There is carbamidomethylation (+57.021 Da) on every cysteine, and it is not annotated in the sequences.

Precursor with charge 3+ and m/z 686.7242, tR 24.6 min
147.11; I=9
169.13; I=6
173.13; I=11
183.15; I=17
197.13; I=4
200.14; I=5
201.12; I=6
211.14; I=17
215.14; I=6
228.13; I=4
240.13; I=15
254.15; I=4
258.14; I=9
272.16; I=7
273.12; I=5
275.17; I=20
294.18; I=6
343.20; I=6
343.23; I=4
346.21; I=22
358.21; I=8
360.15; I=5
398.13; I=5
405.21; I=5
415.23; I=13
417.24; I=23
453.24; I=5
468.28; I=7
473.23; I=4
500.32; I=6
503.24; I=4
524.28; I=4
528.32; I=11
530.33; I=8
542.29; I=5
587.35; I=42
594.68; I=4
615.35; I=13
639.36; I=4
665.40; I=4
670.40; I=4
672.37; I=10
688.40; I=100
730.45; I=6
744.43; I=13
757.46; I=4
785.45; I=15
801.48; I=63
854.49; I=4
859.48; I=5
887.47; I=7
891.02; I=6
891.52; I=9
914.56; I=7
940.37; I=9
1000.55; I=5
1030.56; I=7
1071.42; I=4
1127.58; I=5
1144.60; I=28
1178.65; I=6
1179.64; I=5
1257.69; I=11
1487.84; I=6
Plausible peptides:
  KEPLFGISTGNIITGLAAGAK	firm
Theoretical neutral mass: 2057.1521 Da
Mass error: -0.6 ppm
Explained intensity: 77%
Cleavages seen: 15 of 20
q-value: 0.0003
Protein's organism: Mus musculus
Observed mass: 2057.151 Da
Residues whose order the peaks leave open: K1-E2, P3-L4, S8-G10, G19-A20
Interpreted peaks: 147.11 is y1 +K; 275.17 is y3 +GA; 346.21 is y4 +A; 417.24 is y5 +A; 530.33 is y6 +L; 587.35 is y7 +G; 294.18 is y7(2+); 688.40 is y8 +T; 801.48 is y9 +I; 914.56 is y10 +I; 258.14 is b2 +KE; 468.28 is b4 +PL; 615.35 is b5 +F; 672.37 is b6 +G; 785.45 is b7 +I; 1030.56 is b10 +STG; 1144.60 is b11 +N; 1257.69 is b12 +I; 200.14 is y2-18; 201.12 is y2-17; 240.13 is b2-18; 1127.58 is b11-17; 757.46 is a7; 183.15 is PL-28 internal; 197.13 is IT-18 internal; 211.14 is PL internal; 215.14 is IT internal; 228.13 is NI internal; 254.15 is ITG-18 internal; 272.16 is ITG internal; 273.12 is TGN internal; 343.20 is TGLA internal; 358.21 is PLF internal; 360.15 is STGN internal; 405.21 is FGIS internal; 415.23 is PLFG internal; 528.32 is PLFGI internal

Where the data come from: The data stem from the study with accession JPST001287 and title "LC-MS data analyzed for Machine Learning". The specimen is from Mus musculus. Sample conditions: strain: C57BL/6; material: liver; health: healthy adult male; extract: tryptic and Lys-C peptides. Proteolysis: trypsin. Instrument of acquisition: Q Exactive.